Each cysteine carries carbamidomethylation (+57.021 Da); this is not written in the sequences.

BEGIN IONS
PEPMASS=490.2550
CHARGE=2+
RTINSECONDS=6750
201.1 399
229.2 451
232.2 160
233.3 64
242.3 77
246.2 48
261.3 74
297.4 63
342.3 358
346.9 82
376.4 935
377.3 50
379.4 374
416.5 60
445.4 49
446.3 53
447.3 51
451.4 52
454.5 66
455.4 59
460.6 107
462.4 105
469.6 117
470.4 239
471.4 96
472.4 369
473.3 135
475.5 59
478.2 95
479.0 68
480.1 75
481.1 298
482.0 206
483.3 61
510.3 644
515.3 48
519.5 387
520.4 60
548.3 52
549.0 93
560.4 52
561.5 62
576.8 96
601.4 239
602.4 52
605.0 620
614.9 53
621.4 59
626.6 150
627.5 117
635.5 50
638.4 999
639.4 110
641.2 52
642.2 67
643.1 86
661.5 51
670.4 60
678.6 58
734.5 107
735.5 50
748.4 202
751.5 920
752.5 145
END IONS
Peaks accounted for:
m/z 232.2: y_2
m/z 379.4: y_3
m/z 510.3: y_4
m/z 638.4: y_5
m/z 751.5: y_6
m/z 376.4: y_6++
m/z 229.2: b_2
m/z 342.3: b_3
m/z 470.4: b_4
m/z 601.4: b_5
m/z 748.4: b_6
m/z 621.4: y_5-NH3
m/z 201.1: a_2
m/z 481.1: parent-H2O++
m/z 471.4: b_4 13C
m/z 602.4: b_5 13C
m/z 639.4: y_5 13C
m/z 752.5: y_6 13C
Best hit: DIIQMFGR
Conf.: very high, 99%
Next best: none
Modifications: none
Formula: C43H70N12O12S
Calculated mass: 978.4957 Da
Intensity explained: 59%
Bonds covered: 5 of 7
Observed mass: 978.495 Da
Residues whose order the peaks leave open: D1-I2, G7-R8

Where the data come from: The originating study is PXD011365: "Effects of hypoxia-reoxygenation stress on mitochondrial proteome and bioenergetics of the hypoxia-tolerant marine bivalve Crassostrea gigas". Taxon: Magallana gigas. Sample details: material: gill mitochondria; extract: phosphoprotein-enriched mitochondrial proteins. Cleaved with trypsin. The peptide ions were fragmented by CID. Fragment m/z values are accurate only to about 0.5.